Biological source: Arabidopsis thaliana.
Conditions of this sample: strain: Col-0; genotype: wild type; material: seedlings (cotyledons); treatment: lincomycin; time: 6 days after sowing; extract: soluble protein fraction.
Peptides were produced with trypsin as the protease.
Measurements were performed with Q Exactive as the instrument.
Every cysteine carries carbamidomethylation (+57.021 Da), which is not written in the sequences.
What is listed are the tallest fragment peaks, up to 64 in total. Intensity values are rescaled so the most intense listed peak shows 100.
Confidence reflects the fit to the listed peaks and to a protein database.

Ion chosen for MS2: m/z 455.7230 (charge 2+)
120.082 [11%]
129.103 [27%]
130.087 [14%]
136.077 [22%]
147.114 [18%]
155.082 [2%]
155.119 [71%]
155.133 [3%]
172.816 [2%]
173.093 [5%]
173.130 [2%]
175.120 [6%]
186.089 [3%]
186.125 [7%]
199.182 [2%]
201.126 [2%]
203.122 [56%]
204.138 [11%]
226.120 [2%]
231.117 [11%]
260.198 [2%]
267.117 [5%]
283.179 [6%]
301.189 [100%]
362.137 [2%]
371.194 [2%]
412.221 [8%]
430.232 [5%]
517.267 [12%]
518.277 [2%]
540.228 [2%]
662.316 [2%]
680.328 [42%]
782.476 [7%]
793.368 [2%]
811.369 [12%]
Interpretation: VMYSEPGK
P(correct): 0.99
Modified residues: none
Molecular formula: C40H63N9O13S
Monoisotopic mass: 909.4266 Da
Share of listed intensity explained: 73%
Cleavages seen: 7 of 7
Annotated peaks: y_1 at 147.11, y_2 at 204.14, y_3 at 301.19, y_4 at 430.23, y_5 at 517.27, y_6 at 680.33, y_7 at 811.37, b_2 at 231.12, y_1-H2O at 129.10, y_1-NH3 at 130.09, y_2-H2O at 186.13, y_3-H2O at 283.18, y_4-H2O at 412.22, y_6-H2O at 662.32, y_7-H2O at 793.37, a_2 at 203.12, int(PG) at 155.08, imm. Y at 136.08